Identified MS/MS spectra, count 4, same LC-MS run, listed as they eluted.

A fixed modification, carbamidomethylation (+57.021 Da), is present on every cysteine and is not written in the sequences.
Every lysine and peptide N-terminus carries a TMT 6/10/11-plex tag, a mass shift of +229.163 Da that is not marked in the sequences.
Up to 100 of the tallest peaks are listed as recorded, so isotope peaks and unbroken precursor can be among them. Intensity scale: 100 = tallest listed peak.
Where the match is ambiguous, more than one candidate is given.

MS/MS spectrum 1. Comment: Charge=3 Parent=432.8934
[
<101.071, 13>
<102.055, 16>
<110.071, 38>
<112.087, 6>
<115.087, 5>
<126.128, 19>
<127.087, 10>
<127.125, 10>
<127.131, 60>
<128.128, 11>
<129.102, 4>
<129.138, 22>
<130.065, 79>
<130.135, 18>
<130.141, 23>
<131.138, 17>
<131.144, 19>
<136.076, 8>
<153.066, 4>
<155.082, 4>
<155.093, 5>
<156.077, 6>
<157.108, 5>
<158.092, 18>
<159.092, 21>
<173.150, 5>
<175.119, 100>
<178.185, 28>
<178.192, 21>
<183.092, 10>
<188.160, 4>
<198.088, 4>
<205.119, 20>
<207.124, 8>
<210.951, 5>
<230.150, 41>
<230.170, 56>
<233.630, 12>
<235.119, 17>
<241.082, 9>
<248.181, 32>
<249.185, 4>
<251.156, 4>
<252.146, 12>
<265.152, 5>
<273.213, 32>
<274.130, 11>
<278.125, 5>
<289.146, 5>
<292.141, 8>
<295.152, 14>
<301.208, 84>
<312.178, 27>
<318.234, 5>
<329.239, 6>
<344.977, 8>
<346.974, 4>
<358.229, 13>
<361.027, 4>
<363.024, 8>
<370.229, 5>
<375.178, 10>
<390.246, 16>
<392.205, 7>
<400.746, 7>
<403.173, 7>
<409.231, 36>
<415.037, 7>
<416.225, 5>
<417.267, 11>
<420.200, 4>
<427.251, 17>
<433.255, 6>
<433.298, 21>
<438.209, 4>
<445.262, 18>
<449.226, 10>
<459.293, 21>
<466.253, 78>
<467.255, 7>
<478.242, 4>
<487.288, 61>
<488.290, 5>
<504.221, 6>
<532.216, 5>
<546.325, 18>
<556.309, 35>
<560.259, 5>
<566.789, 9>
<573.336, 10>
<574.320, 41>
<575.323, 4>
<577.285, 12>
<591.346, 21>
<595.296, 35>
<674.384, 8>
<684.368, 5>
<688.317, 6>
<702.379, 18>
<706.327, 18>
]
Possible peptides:
#1 AWSQEGPHR	99%
Molecular formula: C54[13C]4H86N17[15N]O16 | Theoretical neutral mass: 1295.6574 Da | Precursor error: +0.8 ppm | Backbone bonds with an ion: 8 of 8 | Protein's organism: Homo sapiens
Peak labels: 175.119 [y1+], 312.178 [y2+], 409.231 [y3+], 205.119 [y3++], 466.253 [y4+], 233.630 [y4++], 595.296 [y5+], 301.208 [b1+], 487.288 [b2+], 574.320 [b3+], 702.379 [b4+], 157.108 [y1-H2O+], 158.092 [y1-NH3+], 295.152 [y2-NH3+], 392.205 [y3-NH3+], 449.226 [y4-NH3+], 577.285 [y5-H2O+], 289.146 [y5-H2O++], 706.327 [y6-NH3+], 556.309 [b3-H2O+], 684.368 [b4-H2O+], 273.213 [a1+], 459.293 [a2+], 546.325 [a3+], 674.384 [a4+], 127.087 [GP-CO internal], 155.082 [GP internal], 207.124 [PH-CO internal], 235.119 [PH internal], 292.141 [GPH internal], 101.071 [imm. Q], 102.055 [imm. E], 110.071 [imm. H], 112.087 [imm. R-NH3], 159.092 [imm. W], 230.170 [whole tag], 126.128 [reporter], 127.125 [reporter], 127.131 [reporter], 128.128 [reporter], 129.138 [reporter], 130.135 [reporter], 130.141 [reporter], 131.138 [reporter], 131.144 [reporter], 467.255 [y4+ isotope], 488.290 [b2+ isotope], 575.323 [b3+ isotope]

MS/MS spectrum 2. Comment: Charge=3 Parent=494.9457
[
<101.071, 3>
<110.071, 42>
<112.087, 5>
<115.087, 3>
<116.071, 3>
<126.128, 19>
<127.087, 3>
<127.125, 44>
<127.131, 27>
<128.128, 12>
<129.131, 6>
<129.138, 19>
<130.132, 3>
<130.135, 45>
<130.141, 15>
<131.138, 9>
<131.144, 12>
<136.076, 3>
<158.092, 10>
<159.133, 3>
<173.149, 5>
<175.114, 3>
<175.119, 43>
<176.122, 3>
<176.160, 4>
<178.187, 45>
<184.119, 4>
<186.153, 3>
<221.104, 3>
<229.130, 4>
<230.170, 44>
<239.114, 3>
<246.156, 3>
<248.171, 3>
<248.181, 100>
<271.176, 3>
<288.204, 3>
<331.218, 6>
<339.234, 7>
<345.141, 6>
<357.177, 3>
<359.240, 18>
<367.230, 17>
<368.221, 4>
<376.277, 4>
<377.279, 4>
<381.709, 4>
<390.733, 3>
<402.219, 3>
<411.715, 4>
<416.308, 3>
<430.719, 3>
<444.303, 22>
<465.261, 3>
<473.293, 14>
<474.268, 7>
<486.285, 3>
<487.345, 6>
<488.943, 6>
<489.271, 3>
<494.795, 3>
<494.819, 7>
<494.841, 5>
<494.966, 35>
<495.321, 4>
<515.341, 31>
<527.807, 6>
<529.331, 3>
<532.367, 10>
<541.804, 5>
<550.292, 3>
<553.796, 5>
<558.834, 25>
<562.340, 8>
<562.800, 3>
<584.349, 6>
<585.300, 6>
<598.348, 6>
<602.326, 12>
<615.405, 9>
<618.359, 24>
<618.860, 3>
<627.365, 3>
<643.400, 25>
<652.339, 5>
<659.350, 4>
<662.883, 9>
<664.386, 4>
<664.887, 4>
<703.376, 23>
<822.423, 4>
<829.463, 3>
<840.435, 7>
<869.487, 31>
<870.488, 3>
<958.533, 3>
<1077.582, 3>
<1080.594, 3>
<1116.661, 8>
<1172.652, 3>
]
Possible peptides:
#1 TLAQHTQDIAR	99%
Molecular formula: C60[13C]4H108N19[15N]O20 | Theoretical neutral mass: 1481.8153 Da | Precursor error: -0.0 ppm | Backbone bonds with an ion: 10 of 10 | Protein's organism: Homo sapiens
Peak labels: 175.119 [y1+], 246.156 [y2+], 359.240 [y3+], 474.268 [y4+], 602.326 [y5+], 703.376 [y6+], 840.435 [y7+], 331.218 [b1+], 444.303 [b2+], 515.341 [b3+], 643.400 [b4+], 390.733 [b5++], 562.800 [b8++], 158.092 [y1-NH3+], 229.130 [y2-NH3+], 585.300 [y5-NH3+], 822.423 [y7-H2O+], 411.715 [y7-H2O++], 553.796 [b8-H2O++], 416.308 [a2+], 487.345 [a3+], 615.405 [a4+], 488.943 [p-H2O+++], 489.271 [p-NH3+++], 345.141 [TQD internal], 357.177 [QDI internal], 101.071 [imm. Q], 110.071 [imm. H], 112.087 [imm. R-NH3], 230.170 [whole tag], 126.128 [reporter], 127.125 [reporter], 127.131 [reporter], 128.128 [reporter], 129.131 [reporter], 129.138 [reporter], 130.132 [reporter], 130.135 [reporter], 130.141 [reporter], 131.138 [reporter], 131.144 [reporter], 176.122 [y1+ isotope]

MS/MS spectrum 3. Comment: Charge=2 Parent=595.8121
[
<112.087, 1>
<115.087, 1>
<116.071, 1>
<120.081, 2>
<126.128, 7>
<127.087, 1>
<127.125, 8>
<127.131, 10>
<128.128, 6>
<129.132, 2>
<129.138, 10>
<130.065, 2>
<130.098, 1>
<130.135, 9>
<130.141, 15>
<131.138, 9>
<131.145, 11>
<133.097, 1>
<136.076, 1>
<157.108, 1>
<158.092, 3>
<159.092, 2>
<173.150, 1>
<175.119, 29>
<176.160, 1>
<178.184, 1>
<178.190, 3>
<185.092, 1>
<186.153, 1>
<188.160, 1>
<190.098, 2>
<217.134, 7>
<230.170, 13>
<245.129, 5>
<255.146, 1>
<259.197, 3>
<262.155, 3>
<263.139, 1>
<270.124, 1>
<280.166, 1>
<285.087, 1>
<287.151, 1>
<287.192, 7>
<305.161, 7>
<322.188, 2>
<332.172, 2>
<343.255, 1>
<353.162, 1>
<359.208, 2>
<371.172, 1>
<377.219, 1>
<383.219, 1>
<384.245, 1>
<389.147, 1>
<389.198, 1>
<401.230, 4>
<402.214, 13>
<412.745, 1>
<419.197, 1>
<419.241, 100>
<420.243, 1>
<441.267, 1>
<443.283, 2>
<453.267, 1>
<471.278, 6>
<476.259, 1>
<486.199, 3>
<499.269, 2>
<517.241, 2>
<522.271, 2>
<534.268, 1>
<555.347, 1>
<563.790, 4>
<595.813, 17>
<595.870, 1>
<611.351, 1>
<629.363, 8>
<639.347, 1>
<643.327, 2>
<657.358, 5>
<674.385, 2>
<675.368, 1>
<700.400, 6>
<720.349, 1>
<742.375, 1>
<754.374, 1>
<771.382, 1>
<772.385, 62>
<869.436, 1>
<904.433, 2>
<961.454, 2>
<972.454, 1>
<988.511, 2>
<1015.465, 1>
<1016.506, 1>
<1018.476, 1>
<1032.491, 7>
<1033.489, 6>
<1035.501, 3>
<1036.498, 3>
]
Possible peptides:
#1 GPSWDPFR	99%
Molecular formula: C53[13C]4H80N13[15N]O14 | Theoretical neutral mass: 1189.6083 Da | Precursor error: +1.1 ppm | Backbone bonds with an ion: 7 of 7 | Protein's organism: Homo sapiens
Peak labels: 175.119 [y1+], 322.188 [y2+], 419.241 [y3+], 534.268 [y4+], 720.349 [y5+], 904.433 [y7+], 287.192 [b1+], 384.245 [b2+], 471.278 [b3+], 657.358 [b4+], 772.385 [b5+], 869.436 [b6+], 1016.506 [b7+], 157.108 [y1-H2O+], 158.092 [y1-NH3+], 305.161 [y2-NH3+], 401.230 [y3-H2O+], 402.214 [y3-NH3+], 517.241 [y4-NH3+], 453.267 [b3-H2O+], 639.347 [b4-H2O+], 754.374 [b5-H2O+], 259.197 [a1+], 443.283 [a3+], 629.363 [a4+], 988.511 [a7+], 595.813 [p++], 185.092 [PS internal], 217.134 [PF-CO internal], 245.129 [PF internal], 353.162 [PSW-H2O internal], 371.172 [PSW internal], 389.147 [SWD internal], 486.199 [PSWD internal], 112.087 [imm. R-NH3], 120.081 [imm. F], 159.092 [imm. W], 230.170 [whole tag], 126.128 [reporter], 127.125 [reporter], 127.131 [reporter], 128.128 [reporter], 129.132 [reporter], 129.138 [reporter], 130.135 [reporter], 130.141 [reporter], 131.138 [reporter], 131.145 [reporter], 420.243 [y3+ isotope]

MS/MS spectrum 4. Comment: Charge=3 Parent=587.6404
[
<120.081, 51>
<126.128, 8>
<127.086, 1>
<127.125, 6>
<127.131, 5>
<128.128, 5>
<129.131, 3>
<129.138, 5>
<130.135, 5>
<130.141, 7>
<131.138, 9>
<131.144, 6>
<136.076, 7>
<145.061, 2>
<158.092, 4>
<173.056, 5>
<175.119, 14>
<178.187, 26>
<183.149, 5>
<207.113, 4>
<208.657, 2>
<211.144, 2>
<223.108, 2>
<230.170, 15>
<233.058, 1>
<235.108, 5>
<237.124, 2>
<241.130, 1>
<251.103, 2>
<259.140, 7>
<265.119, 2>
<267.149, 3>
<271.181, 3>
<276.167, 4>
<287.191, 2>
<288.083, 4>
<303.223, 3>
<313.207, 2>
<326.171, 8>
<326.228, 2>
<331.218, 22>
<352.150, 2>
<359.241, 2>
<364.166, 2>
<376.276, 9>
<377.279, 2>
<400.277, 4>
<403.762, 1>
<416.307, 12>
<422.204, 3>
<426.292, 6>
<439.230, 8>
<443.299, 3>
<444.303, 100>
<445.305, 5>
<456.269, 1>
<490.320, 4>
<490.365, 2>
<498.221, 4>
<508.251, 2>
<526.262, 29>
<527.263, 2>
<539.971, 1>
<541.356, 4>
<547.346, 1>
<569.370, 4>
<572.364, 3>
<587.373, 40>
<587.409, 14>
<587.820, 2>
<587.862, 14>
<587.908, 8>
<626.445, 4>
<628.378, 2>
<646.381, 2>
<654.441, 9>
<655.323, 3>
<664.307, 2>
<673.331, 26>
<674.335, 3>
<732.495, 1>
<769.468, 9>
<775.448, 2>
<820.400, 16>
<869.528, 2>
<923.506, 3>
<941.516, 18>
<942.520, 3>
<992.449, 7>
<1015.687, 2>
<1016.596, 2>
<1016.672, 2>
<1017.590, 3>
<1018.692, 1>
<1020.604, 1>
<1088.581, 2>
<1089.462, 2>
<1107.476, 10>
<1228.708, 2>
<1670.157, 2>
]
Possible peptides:
#1 TIPIDGDFFSYTR	99%
Molecular formula: C79[13C]4H122N17[15N]O24 | Theoretical neutral mass: 1759.8984 Da | Precursor error: +0.6 ppm | Backbone bonds with an ion: 11 of 12 | Protein's organism: Homo sapiens
Peak labels: 175.119 [y1+], 276.167 [y2+], 439.230 [y3+], 526.262 [y4+], 673.331 [y5+], 820.400 [y6+], 992.449 [y8+], 1107.476 [y9+], 331.218 [b1+], 444.303 [b2+], 541.356 [b3+], 654.441 [b4+], 769.468 [b5+], 941.516 [b7+], 1088.581 [b8+], 158.092 [y1-NH3+], 259.140 [y2-NH3+], 422.204 [y3-NH3+], 508.251 [y4-H2O+], 655.323 [y5-H2O+], 1089.462 [y9-H2O+], 426.292 [b2-H2O+], 923.506 [b7-H2O+], 303.223 [a1+], 416.307 [a2+], 626.445 [a4+], 145.061 [DG-CO internal], 173.056 [DG internal], 183.149 [IP-CO internal], 207.113 [FS-CO internal], 211.144 [IP internal], 223.108 [SY-CO internal], 235.108 [FS internal], 237.124 [YT-CO internal], 251.103 [SY internal], 265.119 [YT internal], 288.083 [DGD internal], 326.171 [PID internal], 352.150 [SYT internal], 498.221 [PIDGD internal], 120.081 [imm. F], 136.076 [imm. Y], 230.170 [whole tag], 126.128 [reporter], 127.125 [reporter], 127.131 [reporter], 128.128 [reporter], 129.131 [reporter], 129.138 [reporter], 130.135 [reporter], 130.141 [reporter], 131.138 [reporter], 131.144 [reporter], 445.305 [b2+ isotope], 527.263 [y4+ isotope], 674.335 [y5+ isotope], 942.520 [b7+ isotope]

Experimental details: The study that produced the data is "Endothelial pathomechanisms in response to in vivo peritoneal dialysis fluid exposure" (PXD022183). Sample: Homo sapiens. Digestion enzyme: trypsin. Setup: Q Exactive, HCD.